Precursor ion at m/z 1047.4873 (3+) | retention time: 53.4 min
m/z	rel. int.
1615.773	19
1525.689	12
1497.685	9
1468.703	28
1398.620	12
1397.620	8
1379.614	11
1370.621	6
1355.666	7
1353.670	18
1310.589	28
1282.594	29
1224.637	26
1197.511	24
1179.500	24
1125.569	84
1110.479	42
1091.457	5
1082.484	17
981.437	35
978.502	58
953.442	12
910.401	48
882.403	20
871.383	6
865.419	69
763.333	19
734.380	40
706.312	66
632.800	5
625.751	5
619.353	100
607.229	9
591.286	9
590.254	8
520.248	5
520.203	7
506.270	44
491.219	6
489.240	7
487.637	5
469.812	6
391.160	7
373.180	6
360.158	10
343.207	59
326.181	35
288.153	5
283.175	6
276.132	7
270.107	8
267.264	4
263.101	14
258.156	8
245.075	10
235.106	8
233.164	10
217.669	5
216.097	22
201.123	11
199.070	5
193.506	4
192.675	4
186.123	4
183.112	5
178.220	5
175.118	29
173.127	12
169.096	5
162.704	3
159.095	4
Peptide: TRDFADGFAESLSQFDEVFLMDIYPAR (confidence 99%)
PTMs: none
Chemical formula: C142H206N34O45S
Share of listed intensity explained: 91%
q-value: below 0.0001
Protein's organism: Flavobacterium johnsoniae
Neutral mass: 3139.440 Da
Order not shown by the fragments: T1-R2, P25-A26
Ion assignments: 175.12: y1 | 343.21: y3 | 506.27: y4 | 619.35: y5 | 734.38: y6 | 865.42: y7 | 978.50: y8 | 1125.57: y9 | 1224.64: y10 | 1353.67: y11 | 1468.70: y12 | 1615.77: y13 | 258.16: b2 | 373.18: b3 | 520.25: b4 | 591.29: b5 | 706.31: b6 | 763.33: b7 | 910.40: b8 | 981.44: b9 | 491.22: b9^2+ | 1110.48: b10 | 1197.51: b11 | 1310.59: b12 | 1397.62: b13 | 1525.69: b14 | 326.18: y3-NH3 | 489.24: y4-NH3 | 1179.50: b11-H2O | 590.25: b11-H2O^2+ | 1379.61: b13-H2O | 882.40: a8 | 953.44: a9 | 1082.48: a10 | 1282.59: a12 | 1497.69: a14 | 169.10: int PA | 173.13: int SL-CO | 183.11: int SL-H2O | 201.12: int SL | 216.10: int SQ | 235.11: int DF-CO | 245.08: int DE | 263.10: int DF | 276.13: int QF | 288.15: int SLS | 360.16: int LMD | 391.16: int QFD | 520.20: int QFDE | 1398.62: b13 13C

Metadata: Derived from Flavobacterium johnsoniae UW101. Recorded for this sample: strain: UW101; material: soluble fraction; extract: SDS-PAGE gel bands, trypsin digest. Enzyme used for proteolysis: trypsin. Note that the instrument was Orbitrap Fusion Lumos.